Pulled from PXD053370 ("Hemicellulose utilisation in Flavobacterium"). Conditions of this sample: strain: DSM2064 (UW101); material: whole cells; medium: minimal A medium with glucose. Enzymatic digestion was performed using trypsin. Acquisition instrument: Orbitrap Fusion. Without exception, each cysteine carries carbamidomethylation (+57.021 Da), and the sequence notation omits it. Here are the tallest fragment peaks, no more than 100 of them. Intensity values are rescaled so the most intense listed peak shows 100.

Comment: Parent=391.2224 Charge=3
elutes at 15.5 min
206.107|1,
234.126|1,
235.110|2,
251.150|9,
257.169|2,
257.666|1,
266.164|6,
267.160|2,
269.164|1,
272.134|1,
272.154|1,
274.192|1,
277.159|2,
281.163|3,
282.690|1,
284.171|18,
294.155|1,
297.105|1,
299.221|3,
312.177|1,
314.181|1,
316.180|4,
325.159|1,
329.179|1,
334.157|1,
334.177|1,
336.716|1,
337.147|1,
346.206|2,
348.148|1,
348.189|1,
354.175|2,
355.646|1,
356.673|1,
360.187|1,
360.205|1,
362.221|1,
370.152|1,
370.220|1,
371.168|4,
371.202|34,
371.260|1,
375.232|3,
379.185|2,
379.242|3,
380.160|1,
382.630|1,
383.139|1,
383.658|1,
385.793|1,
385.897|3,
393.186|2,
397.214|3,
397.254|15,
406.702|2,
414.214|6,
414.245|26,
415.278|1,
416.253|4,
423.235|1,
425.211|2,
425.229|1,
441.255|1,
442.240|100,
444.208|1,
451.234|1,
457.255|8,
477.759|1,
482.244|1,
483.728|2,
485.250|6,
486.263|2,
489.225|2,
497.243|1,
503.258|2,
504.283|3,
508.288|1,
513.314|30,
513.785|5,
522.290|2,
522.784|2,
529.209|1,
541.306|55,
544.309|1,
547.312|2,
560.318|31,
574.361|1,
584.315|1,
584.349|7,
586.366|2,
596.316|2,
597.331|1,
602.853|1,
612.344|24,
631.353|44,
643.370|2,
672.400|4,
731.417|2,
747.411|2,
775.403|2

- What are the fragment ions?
  284.171 -> y2; 397.254 -> y3; 560.318 -> y4; 631.353 -> y5; 316.180 -> y5^2; 371.202 -> b3; 442.240 -> b4; 541.306 -> b5; 612.344 -> b6; 775.403 -> b7; 379.242 -> y3-H2O; 354.175 -> b3-NH3; 425.211 -> b4-NH3; 414.245 -> a4; 513.314 -> a5; 584.349 -> a6; 747.411 -> a7; 251.150 -> int(LH); 272.134 -> int(RD); 334.177 -> int(VAY); 348.189 -> int(AYL); 414.214 -> int(YLH); 485.250 -> int(AYLH)

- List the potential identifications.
  VRDAVAYLHK
Match confidence: 0.99

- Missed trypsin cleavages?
  1, namely after R2.